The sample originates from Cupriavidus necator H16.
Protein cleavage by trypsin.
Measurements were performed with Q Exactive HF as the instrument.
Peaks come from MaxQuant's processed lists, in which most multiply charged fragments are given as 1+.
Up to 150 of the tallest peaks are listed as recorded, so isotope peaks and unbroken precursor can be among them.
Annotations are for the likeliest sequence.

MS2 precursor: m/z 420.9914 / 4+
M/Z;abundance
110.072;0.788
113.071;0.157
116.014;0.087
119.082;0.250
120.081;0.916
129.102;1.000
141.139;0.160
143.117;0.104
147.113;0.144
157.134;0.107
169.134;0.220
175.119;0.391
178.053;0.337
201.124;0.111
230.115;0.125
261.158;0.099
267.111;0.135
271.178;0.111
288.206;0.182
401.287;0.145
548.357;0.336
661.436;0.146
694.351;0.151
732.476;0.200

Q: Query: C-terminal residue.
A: Arginine (R).

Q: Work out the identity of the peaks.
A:
  110.072 immonium H
  120.081 immonium F
  175.119 y1
  230.115 b2
  261.158 int IF
  267.111 int EH
  271.178 y2-NH3
  288.206 y2
  401.287 y3
  548.357 y4
  661.436 y5
  732.476 y6

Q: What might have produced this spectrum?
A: TQLKPDEHAIFIIR
Posterior probability: 0.99

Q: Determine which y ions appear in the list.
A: y1, y2, y3, y4, y5 and y6.

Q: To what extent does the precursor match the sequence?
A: The mass error is +0.4 ppm, as the calculated m/z is 420.9912.